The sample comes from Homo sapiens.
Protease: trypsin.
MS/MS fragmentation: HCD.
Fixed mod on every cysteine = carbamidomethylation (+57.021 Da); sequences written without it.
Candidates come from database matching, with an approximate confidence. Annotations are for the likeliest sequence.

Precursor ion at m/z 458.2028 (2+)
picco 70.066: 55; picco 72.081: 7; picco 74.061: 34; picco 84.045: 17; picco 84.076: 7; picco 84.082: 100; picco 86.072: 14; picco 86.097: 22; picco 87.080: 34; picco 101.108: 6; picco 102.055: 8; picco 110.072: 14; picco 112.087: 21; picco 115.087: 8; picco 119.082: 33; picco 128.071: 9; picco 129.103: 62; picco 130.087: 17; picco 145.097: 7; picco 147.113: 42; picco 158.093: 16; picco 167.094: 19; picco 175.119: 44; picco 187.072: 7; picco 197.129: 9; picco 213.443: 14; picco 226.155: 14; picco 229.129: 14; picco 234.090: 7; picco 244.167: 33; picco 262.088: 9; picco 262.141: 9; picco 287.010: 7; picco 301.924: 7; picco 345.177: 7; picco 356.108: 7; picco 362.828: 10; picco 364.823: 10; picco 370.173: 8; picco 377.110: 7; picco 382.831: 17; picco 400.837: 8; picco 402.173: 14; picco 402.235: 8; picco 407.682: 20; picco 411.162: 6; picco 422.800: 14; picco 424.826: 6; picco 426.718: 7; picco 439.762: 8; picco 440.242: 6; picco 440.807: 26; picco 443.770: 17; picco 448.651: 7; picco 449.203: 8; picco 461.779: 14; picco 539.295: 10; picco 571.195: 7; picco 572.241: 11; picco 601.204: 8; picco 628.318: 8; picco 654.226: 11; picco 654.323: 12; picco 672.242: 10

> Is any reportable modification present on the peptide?
Modifications to report: none.

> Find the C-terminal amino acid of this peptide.
It is lysine (K).

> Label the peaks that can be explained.
y1 +K (147.113), y2 +P (244.167), y4 +SA (402.235), y5 +H (539.295), y6 +D (654.323), y7^2 +C (407.682), b2 +TC (262.088), b3 +D (377.110), b5 +HS (601.204), b6 +A (672.242), y1-H2O (129.103), y1-NH3 (130.087), y2-H2O (226.155), b6-H2O (654.226), a1 (74.061), a2 (234.090), p-H2O^2 (449.203), internal DHSA (411.162), imm. P (70.066), imm. K-NH3 (84.082), imm. K (101.108), imm. H (110.072)

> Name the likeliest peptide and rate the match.
TCDHSAPK
Confidence: very high, 99%

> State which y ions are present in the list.
y1, y2, y4, y5, y6 and y7.